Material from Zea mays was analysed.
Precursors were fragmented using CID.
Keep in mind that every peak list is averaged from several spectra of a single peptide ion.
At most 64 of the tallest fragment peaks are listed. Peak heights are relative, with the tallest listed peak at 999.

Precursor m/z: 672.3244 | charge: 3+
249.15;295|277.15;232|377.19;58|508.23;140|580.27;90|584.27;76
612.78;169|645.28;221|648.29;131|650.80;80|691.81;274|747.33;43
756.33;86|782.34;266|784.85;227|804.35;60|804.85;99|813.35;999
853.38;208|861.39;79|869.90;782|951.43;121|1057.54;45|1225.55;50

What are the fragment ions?
- 377.19: y3+ +AMR
- 508.23: y4+ +M
- 645.28: y5+ +H
- 782.34: y6+ +H
- 853.38: y7+ +A
- 584.27: y10++ +SNI
- 612.78: y11++ +G
- 648.29: y12++ +A
- 691.81: y13++ +S
- 756.33: y14++ +E
- 784.85: y15++ +G
- 813.35: y16++ +G
- 869.90: y17++ +L
- 580.27: y17+++
- 951.43: y18++ +Y
- 277.15: b2+ +LY
- 747.33: y14-H2O++
- 804.35: y16-H2O++
- 804.85: y16-NH3++
- 861.39: y17-NH3++
- 249.15: a2+

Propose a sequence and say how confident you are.
* LYLGGESAGSNIAHHMAMR (prob. 99%)